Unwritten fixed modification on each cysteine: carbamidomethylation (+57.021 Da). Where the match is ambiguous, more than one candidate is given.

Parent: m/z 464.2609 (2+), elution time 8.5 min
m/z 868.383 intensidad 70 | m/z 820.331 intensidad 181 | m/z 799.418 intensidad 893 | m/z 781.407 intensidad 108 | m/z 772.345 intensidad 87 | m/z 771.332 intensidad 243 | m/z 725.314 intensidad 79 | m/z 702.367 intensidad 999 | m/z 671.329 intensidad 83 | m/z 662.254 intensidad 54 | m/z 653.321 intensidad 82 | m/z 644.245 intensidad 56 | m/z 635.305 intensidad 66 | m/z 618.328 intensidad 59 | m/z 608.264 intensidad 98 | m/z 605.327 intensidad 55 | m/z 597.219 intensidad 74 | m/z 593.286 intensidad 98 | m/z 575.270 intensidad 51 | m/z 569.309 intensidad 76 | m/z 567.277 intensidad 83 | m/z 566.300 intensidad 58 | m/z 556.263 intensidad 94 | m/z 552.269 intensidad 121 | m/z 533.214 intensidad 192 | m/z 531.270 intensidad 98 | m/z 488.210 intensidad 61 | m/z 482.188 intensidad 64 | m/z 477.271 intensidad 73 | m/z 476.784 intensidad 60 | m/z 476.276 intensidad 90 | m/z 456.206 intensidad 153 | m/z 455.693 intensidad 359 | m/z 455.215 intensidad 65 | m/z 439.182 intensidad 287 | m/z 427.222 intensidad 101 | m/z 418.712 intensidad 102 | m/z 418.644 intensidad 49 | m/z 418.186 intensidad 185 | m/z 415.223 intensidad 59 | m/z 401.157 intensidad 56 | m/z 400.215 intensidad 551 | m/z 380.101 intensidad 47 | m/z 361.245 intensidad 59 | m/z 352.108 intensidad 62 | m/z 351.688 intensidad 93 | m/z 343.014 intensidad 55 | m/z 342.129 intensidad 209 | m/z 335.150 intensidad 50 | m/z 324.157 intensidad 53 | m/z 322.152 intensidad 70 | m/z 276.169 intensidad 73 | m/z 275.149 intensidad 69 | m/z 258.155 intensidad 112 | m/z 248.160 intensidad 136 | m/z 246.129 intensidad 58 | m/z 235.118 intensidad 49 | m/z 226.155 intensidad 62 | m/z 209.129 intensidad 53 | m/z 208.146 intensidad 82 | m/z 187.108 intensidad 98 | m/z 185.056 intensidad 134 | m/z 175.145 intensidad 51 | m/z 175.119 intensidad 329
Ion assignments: 208.15 b2-H2O, 209.13 b2-NH3, 226.16 b2, 248.16 y2, 324.16 int PPE, 342.13 int PED, 351.69 y6²⁺, 361.25 y3, 400.22 y7²⁺, 439.18 int PPED, 455.22 int PEDI, 476.28 y4, 552.27 int PPEDI, 556.26 int PEDIT, 567.28 b5, 702.37 y6, 781.41 b7, 799.42 y7
Candidate sequences:
#1 KPPEDITK (confidence 99%)
Mods: none
Formula: C41H70N10O14
Theoretical neutral mass: 926.5073 Da
Precursor error: -0.1 ppm
Matched intensity: 48%
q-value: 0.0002

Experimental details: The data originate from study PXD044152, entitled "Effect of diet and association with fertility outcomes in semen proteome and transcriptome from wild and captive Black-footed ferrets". Sample source (organism): Mustela nigripes. Semen pellets lysed in RIPA buffer with protease/phosphatase inhibitors; S-Trap tryptic digestion; C18 nanoLC (60 min) on Orbitrap Exploris 480, data-dependent top-30 HCD acquisition; label-free quantification with MSFragger/IonQuant. Enzymatic digestion was performed using trypsin.